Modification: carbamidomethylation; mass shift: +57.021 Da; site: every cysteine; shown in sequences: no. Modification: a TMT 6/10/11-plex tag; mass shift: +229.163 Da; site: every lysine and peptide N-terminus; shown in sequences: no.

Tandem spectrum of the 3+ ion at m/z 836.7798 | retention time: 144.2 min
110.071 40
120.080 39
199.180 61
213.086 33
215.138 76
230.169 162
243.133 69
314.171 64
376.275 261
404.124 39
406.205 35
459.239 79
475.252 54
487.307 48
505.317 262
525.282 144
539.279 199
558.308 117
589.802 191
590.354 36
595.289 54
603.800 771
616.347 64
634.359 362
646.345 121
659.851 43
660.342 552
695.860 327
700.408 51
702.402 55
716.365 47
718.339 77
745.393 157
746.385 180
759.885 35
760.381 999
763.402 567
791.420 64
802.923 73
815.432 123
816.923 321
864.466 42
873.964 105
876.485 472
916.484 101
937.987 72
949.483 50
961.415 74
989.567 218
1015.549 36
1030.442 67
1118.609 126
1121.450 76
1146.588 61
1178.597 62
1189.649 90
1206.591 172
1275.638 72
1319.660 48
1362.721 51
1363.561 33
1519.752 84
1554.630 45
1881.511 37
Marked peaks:
120.080: F immonium
215.138: int EL-28
230.169: tag ion
243.133: int EL
314.171: int ELA
376.275: y1
475.252: b6^2
487.307: y2-18
505.317: y2
539.279: b7^2
595.289: b8-17^2
603.800: b8^2
616.347: y3-18
634.359: y3
660.342: b9^2
695.860: b10^2
745.393: y4-18
760.381: b11^2
763.402: y4
791.420: b4
816.923: b12^2
864.466: b13-18^2
876.485: y5
937.987: b14^2
949.483: b6
989.567: y6
1118.609: y7
1178.597: a8
1189.649: y8
1206.591: b8
1519.752: b11
Proposed sequence: RFEETGQELAELLEEEK
Match probability: 99%
Mods: only the fixed ones | Mass error: +0.6 ppm | Bonds covered: 12 of 16 | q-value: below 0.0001 | Source protein: ARF like GTPase 3 (ARL3, A0ABI7XCL9) | Residues: 195-211 | Species: Felis catus | Order not shown by the fragments: R1-E4, T5-G6

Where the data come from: Sample: Felis catus. Digest: trypsin. MS/MS acquired on Orbitrap Fusion Lumos.